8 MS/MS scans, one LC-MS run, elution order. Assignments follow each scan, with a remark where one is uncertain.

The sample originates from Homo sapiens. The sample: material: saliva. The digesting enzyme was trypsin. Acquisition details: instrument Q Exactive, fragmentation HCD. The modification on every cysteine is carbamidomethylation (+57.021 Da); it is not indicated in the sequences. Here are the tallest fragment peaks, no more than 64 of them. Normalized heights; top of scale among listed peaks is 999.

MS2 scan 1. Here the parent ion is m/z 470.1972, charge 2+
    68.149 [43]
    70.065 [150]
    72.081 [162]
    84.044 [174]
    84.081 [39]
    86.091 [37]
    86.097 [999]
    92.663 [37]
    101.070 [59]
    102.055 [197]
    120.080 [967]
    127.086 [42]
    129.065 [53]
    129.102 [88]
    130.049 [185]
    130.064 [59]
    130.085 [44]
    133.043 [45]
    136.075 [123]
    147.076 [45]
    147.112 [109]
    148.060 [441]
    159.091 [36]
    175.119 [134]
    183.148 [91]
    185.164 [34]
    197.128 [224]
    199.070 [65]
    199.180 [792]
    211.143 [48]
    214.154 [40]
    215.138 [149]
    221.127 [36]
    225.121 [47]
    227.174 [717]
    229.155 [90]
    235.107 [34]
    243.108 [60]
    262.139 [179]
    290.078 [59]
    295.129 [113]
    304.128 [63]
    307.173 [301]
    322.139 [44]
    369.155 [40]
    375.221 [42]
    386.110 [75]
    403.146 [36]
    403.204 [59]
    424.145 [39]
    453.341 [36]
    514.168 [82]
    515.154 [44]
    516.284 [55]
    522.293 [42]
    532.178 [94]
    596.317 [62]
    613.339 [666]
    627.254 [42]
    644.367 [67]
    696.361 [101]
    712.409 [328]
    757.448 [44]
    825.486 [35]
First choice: QNCELFE
Posterior probability: 95%
Fragment matches:
  86.097 L/I immonium
  120.080 F immonium
  148.060 y1
  102.055 E immonium
  130.049 y1-H2O
  84.044 E-H2O immonium
  295.129 y2
  532.178 b4
  514.168 b4-H2O
  386.110 b3-NH3
  243.108 b2
  101.070 a1
  133.043 C(cam) immonium
  515.154 b4-NH3
  627.254 b5-H2O
  403.146 b3

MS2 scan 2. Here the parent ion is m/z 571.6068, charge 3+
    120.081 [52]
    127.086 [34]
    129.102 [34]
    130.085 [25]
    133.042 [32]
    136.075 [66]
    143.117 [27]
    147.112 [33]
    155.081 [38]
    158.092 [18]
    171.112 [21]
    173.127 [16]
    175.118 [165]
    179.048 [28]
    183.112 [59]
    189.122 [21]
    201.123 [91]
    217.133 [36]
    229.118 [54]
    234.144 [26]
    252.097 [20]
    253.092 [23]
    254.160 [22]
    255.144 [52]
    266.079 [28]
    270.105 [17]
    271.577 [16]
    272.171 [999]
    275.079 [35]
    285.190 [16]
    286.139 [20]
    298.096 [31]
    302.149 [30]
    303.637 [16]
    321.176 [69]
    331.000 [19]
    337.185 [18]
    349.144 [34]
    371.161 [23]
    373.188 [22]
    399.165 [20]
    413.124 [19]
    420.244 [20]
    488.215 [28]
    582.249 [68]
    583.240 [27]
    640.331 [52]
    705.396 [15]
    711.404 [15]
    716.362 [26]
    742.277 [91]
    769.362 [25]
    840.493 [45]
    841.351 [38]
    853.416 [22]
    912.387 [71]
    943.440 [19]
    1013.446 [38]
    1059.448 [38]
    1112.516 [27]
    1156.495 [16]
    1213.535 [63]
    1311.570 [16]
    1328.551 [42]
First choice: LDGPFAVCHDTLDPR
Posterior probability: 99%
Fragment matches:
  272.171 y2
  175.118 y1
  201.123 a2
  1213.535 b11
  229.118 b2
  120.081 F immonium
  255.144 y2-NH3
  1013.446 y8
  155.081 int GP
  127.086 int GP-CO
  133.042 C(cam) immonium
  298.096 int CH
  302.149 int GPF
  1112.516 y9
  143.117 int AV-CO
  716.362 y6
  253.092 int HD
  853.416 y7
  373.188 int GPFA
  254.160 y2-H2O
  171.112 int AV
  286.139 b3
  413.124 int CHD
  158.092 y1-NH3

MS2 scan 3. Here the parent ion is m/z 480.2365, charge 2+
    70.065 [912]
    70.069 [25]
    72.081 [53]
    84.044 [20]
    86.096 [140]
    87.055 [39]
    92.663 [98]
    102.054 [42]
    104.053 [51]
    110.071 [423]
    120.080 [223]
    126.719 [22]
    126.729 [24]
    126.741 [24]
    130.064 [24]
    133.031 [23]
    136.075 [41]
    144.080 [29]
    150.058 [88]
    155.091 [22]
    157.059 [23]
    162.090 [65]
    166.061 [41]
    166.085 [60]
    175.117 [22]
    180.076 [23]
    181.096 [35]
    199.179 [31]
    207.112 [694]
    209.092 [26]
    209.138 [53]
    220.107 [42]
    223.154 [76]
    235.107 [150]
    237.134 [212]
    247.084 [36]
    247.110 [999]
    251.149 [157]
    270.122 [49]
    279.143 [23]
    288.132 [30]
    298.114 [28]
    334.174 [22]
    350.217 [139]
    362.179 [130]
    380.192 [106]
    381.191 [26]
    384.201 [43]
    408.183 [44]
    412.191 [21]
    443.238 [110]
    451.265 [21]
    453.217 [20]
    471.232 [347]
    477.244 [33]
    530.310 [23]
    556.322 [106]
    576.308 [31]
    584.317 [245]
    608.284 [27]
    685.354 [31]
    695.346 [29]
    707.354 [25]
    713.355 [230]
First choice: SFVHLEPM
Posterior probability: 98%
Fragment matches:
  247.110 y2
  70.065 P immonium
  207.112 a2
  110.071 H immonium
  471.232 b4
  584.317 b5
  713.355 b6
  120.080 F immonium
  237.134 int VH
  251.149 int HL
  235.107 b2
  86.096 L/I immonium
  350.217 int VHL
  362.179 int HLE-H2O
  443.238 a4
  380.192 int HLE
  556.322 a5
  150.058 y1
  223.154 int HL-CO
  72.081 V immonium
  209.138 int VH-CO
  104.053 M immonium
  384.201 int FVH
  102.054 E immonium
  477.244 int HLEP
  695.346 b6-H2O
  608.284 y5-H2O
  707.354 y6-H2O
  334.174 b3
  84.044 E-H2O immonium

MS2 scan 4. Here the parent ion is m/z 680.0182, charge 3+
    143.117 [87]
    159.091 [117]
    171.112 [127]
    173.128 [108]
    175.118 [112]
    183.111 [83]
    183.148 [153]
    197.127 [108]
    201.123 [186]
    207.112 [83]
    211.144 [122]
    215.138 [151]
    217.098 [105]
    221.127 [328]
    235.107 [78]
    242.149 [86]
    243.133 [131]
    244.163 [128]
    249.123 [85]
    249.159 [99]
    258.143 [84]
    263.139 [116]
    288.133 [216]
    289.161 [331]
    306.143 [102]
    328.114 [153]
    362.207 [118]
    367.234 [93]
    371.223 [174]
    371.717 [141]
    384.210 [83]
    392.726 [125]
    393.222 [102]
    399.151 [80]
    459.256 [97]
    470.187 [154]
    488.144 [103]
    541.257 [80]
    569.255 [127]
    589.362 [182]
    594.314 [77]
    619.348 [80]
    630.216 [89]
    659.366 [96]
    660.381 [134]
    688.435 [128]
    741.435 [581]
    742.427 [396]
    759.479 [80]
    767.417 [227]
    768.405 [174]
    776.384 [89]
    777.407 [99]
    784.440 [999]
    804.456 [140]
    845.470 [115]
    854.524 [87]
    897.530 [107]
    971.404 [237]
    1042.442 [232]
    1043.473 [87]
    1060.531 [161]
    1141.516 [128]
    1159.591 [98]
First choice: ELGICPDDAAVIPIK[+43.0058]NNR
Posterior probability: 40%
Fragment matches:
  784.440 y6
  289.161 y2
  971.404 b9
  1042.442 b10
  767.417 y6-NH3
  470.187 int PDDAA
  328.114 int PDD
  215.138 a2
  243.133 b2
  1141.516 b11
  569.255 int PDDAAV
  392.726 y6^2
  175.118 y1
  897.530 y7
  488.144 int CPDD
  242.149 int AAV
  384.210 y6-NH3^2
  399.151 int PDDA

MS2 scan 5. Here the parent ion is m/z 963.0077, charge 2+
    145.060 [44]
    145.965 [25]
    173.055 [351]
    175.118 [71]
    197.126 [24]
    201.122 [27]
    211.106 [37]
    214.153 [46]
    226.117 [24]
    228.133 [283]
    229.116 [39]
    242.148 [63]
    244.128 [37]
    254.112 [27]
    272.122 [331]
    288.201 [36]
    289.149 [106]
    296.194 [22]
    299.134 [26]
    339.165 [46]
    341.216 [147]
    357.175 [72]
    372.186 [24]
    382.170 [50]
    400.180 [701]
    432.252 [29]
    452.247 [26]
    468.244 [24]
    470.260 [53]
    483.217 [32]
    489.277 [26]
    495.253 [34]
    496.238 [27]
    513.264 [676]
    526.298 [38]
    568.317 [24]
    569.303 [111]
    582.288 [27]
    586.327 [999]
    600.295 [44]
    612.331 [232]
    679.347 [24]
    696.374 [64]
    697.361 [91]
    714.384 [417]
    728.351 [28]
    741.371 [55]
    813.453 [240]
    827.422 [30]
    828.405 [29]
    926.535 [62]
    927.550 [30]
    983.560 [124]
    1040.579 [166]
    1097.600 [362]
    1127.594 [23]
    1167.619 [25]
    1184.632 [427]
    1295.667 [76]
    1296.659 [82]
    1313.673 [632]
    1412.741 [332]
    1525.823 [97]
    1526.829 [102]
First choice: no confident match

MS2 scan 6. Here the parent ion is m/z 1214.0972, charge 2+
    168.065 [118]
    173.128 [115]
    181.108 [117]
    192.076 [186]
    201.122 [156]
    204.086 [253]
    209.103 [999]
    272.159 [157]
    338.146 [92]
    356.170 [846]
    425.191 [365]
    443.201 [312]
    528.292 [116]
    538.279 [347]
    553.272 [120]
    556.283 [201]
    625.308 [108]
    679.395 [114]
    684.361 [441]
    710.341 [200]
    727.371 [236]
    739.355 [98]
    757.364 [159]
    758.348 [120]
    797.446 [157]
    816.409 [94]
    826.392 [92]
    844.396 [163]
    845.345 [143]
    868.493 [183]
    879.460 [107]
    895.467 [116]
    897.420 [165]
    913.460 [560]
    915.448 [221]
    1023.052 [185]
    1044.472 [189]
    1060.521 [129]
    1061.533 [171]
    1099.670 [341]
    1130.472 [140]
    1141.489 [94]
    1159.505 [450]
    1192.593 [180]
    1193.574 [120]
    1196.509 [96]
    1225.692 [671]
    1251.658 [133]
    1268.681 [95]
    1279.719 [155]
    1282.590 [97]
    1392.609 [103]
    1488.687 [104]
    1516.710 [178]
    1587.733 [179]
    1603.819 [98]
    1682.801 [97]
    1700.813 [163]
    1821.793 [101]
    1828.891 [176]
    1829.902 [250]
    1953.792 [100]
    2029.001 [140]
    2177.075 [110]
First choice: AHFSISNSAEDPFIAIHAESK[+43.0058]L
Posterior probability: 90%
Fragment matches:
  209.103 b2
  356.170 b3
  1159.505 b11
  425.191 b4-H2O
  538.279 b5-H2O
  443.201 b4
  727.371 y6
  915.448 b9
  556.283 b5
  710.341 y6-NH3
  1044.472 b10
  1587.733 b15
  1516.710 b14
  897.420 b9-H2O
  844.396 b8
  1700.813 b16
  757.364 b7
  201.122 int SI
  1251.658 y11-NH3
  181.108 a2
  528.292 a5
  173.128 int SI-CO
  679.395 int PFIAIH
  625.308 b6-H2O
  739.355 b7-H2O
  1682.801 b16-H2O
  1268.681 y11
  1141.489 b11-H2O
  826.392 b8-H2O
  338.146 int HAE

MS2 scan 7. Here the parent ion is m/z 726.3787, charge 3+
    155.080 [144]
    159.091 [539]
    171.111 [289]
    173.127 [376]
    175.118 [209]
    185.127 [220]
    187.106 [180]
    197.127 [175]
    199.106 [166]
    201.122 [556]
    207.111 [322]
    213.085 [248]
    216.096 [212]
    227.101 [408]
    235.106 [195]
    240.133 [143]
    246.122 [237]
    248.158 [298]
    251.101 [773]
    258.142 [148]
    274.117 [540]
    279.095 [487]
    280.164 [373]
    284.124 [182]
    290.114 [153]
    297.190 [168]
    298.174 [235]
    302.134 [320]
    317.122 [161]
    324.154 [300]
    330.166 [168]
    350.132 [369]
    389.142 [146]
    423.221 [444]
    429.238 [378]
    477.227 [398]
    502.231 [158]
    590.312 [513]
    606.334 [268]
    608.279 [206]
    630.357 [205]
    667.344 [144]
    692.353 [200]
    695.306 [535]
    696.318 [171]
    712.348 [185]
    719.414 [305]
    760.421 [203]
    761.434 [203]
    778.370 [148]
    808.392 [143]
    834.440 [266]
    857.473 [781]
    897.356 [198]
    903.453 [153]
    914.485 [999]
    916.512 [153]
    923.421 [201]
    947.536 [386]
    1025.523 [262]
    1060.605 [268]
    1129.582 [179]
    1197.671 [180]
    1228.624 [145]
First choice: GLSFDVSLEVSQGPGLLNDTK as its M+1 isotope
Posterior probability: 90%
Fragment matches:
  914.485 y9
  857.473 y8
  590.312 y5
  477.227 y4
  429.238 y8^2
  350.132 int SFD
  302.134 int DVS
  248.158 y2
  171.111 b2
  1025.523 y10-NH3
  760.421 y7
  284.124 int DVS-H2O
  1129.582 y11
  330.166 int SLE
  502.231 b5-H2O
  258.142 b3
  1228.624 y12
  240.133 b3-H2O

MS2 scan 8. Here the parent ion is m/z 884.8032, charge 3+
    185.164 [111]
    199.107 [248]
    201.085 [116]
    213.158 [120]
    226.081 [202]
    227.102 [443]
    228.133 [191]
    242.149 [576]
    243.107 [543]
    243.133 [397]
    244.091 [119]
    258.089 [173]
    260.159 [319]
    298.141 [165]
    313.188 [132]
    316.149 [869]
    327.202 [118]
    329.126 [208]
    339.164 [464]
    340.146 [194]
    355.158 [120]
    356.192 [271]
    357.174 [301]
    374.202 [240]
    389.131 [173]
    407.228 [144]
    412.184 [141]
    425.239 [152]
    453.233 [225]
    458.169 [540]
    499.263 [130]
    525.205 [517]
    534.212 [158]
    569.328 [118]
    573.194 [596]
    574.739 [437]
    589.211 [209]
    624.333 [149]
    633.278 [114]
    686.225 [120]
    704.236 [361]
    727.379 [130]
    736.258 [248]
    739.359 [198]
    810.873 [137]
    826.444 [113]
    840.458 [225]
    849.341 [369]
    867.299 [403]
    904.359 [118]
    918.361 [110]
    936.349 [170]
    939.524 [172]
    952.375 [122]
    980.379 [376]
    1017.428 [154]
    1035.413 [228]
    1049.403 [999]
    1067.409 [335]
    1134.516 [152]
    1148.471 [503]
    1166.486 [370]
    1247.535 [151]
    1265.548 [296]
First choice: IAQWLEVVPEQGIVDLSFQLAPEA
Posterior probability: 60%
Fragment matches:
  316.149 y3
  840.458 b7
  939.524 b8
  298.141 y3-H2O
  313.188 b3
  499.263 b4
  201.085 y2-H2O